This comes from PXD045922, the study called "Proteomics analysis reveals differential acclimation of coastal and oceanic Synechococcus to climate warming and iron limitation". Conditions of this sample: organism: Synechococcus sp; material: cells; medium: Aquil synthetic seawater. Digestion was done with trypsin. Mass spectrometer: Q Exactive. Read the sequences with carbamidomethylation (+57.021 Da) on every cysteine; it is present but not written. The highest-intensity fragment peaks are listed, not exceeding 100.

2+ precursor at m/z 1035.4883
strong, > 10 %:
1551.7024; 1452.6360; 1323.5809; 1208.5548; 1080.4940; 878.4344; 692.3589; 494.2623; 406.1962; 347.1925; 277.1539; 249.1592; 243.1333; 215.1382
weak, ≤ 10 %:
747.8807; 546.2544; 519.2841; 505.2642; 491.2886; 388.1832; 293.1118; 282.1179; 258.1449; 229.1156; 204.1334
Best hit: IEYIVEDGASDWPTFAEK - firm
Mods: none | Calculated monoisotopic mass: 2068.9630 Da | Precursor error: -0.4 ppm | Intensity explained: 98% | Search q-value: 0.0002 | Neutral mass: 2068.962 Da | Order not fixed by the main ion series: I1-E2, G8-A9, S10-D11, P13-T14, A16-K18
Fragment matches: 243.13 -> b2 | 692.36 -> y6 | 406.20 -> b3 | 878.43 -> y7 | 1452.64 -> y13 | 249.16 -> internal YI-CO | 1551.70 -> y14 | 1208.55 -> y11 | 1323.58 -> y12 | 215.14 -> a2 | 277.15 -> internal YI | 347.19 -> y3 | 1080.49 -> y9 | 494.26 -> y4 | 546.25 -> internal PTFAE | 505.26 -> internal EYIV | 258.14 -> y2-H2O | 491.29 -> a4 | 519.28 -> b4 | 293.11 -> internal EY | 388.18 -> b3-H2O | 229.12 -> internal VE